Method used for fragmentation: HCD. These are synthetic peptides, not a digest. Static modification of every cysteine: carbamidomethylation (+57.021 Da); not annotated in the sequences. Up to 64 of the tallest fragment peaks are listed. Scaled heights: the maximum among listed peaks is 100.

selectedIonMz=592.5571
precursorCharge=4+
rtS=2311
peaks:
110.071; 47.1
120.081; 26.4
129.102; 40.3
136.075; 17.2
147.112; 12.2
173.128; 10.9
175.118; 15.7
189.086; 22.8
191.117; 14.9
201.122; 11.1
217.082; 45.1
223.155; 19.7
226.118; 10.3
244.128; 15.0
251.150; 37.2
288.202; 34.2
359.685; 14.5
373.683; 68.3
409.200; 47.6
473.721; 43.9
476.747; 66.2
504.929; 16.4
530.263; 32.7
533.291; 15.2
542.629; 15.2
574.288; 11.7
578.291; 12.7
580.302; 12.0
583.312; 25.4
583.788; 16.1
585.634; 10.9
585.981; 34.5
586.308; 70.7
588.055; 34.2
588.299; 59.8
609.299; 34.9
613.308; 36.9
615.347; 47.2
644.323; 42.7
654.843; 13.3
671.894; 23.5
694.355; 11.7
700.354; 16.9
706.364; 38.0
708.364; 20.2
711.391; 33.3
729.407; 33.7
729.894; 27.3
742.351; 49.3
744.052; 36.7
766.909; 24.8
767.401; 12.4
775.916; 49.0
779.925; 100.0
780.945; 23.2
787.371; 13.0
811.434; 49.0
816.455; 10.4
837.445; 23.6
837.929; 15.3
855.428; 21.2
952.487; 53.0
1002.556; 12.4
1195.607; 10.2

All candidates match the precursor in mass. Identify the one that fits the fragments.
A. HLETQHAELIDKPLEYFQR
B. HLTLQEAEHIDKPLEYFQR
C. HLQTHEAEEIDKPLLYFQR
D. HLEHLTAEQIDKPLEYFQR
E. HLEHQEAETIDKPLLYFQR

The answer is A, HLETQHAELIDKPLEYFQR.

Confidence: 0.99
Matched peaks: 110.071 is immonium H; 120.081 is immonium F; 136.075 is immonium Y; 175.118 is y1; 223.155 is a2; 244.128 is internal-DK; 251.150 is b2; 373.683 is b6++; 409.200 is b7++; 473.721 is b8++; 476.747 is y7++; 504.929 is b13+++; 530.263 is b9++; 542.629 is b14+++; 578.291 is b10-NH3++; 585.634 is b15+++; 588.055 is p-H2O++++; 588.299 is p-NH3++++; 609.299 is b5; 613.308 is y4; 644.323 is b11++; 654.843 is y10++; 706.364 is y17+++; 708.364 is b12++; 711.391 is y11++; 742.351 is y5; 744.052 is y18+++; 766.909 is y12-H2O++; 767.401 is y12-NH3++; 775.916 is y12++; 811.434 is y13++; 855.428 is y6; 952.487 is y7; 1195.607 is y9